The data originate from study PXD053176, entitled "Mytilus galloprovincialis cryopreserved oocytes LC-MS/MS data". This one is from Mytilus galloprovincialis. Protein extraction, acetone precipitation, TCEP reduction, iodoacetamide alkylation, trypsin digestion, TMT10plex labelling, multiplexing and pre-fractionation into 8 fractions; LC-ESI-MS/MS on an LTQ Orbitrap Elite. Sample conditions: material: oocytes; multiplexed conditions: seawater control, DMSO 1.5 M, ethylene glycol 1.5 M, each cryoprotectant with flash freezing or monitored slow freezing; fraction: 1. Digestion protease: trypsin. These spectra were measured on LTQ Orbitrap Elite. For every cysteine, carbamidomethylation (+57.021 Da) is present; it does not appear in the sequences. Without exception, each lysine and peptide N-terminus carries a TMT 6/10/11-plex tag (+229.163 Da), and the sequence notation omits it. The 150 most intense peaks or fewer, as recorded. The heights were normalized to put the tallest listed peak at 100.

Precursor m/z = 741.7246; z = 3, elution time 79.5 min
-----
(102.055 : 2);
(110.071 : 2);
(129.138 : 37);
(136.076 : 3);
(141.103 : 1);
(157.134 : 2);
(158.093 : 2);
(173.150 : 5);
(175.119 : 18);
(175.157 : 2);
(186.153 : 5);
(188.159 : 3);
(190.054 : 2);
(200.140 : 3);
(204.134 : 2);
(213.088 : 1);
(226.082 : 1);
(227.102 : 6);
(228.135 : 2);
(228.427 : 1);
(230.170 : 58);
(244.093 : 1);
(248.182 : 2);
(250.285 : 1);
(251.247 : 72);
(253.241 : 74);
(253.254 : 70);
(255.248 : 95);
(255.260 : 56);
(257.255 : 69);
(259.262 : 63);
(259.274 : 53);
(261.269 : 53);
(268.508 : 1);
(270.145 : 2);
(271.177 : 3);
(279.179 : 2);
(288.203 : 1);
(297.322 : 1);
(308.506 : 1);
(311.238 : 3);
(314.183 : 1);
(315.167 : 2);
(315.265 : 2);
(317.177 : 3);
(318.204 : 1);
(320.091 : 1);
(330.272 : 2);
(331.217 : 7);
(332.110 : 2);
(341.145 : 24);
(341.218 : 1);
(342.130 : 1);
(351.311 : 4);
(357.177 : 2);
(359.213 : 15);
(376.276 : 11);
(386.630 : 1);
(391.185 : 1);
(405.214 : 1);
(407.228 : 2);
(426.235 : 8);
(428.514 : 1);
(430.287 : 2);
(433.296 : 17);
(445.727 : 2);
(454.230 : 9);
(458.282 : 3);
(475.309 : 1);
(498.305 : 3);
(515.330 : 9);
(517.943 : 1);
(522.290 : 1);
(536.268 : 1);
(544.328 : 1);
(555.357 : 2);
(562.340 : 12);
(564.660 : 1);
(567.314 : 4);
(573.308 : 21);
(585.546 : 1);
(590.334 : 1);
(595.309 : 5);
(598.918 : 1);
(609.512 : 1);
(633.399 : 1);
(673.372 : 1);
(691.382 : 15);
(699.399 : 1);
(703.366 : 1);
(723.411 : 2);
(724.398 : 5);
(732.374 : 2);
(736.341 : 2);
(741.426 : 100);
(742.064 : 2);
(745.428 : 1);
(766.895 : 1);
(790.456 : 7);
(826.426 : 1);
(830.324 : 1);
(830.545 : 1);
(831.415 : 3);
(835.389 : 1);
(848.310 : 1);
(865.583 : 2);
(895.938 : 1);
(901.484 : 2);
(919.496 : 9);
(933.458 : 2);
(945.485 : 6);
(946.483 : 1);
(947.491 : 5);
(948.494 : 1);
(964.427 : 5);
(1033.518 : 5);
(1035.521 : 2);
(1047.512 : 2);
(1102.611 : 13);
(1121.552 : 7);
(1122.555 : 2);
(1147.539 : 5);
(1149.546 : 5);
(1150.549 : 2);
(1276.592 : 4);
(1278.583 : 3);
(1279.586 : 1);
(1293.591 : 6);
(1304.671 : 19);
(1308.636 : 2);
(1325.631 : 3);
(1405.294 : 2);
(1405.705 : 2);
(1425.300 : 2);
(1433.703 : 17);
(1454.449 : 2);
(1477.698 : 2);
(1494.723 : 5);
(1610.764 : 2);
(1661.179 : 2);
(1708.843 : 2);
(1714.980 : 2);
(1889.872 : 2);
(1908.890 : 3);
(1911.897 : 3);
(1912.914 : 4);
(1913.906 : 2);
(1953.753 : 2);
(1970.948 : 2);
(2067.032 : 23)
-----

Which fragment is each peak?
mz,ion
376.276,y(1)
433.296,y(2)
562.340,y(3)
691.382,y(4)
790.456,y(5)
919.496,y(6)
1121.552,y(8)
1293.591,y(10)
359.213,b(1)
458.282,b(2)
573.308,b(3)
1102.611,b(6)
1304.671,b(8)
1433.703,b(9)
766.895,b(10)^2+
831.415,b(11)^2+
895.938,b(12)^2+
544.328,y(3)-H2O
673.372,y(4)-H2O
901.484,y(6)-H2O
331.217,a(1)
430.287,a(2)
102.055,imm. E
230.170,intact tag
129.138,reporter
1122.555,y(8) isotope

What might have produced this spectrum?
EVDKGDSDEVEEGK
Match probability: 99%
Could also be: none